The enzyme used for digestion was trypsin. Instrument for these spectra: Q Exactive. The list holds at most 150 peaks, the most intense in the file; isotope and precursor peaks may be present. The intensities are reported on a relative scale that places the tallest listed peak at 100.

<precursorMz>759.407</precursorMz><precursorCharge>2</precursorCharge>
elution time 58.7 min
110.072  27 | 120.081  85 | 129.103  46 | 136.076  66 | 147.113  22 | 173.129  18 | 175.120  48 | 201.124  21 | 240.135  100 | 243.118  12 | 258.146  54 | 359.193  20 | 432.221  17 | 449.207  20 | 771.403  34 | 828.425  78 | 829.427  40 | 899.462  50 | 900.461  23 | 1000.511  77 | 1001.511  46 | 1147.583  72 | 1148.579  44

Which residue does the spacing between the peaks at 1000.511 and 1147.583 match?
Delta = 147.072; match: phenylalanine (F) (residue mass 147.068).

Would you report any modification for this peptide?
Modifications to report: none.

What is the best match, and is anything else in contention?
* GSLLFTAGPLEQER	0.99

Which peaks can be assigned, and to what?
120.081 [imm. F]; 173.129 [internal SL-CO]; 175.120 [y1]; 201.124 [internal SL]; 240.135 [b3-H2O]; 258.146 [b3]; 432.221 [y3]; 771.403 [y6]; 828.425 [y7]; 829.427 [y7 13C]; 899.462 [y8]; 900.461 [y8 13C]; 1000.511 [y9]; 1001.511 [y9 13C]; 1147.583 [y10]; 1148.579 [y10 13C]

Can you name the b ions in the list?
b3.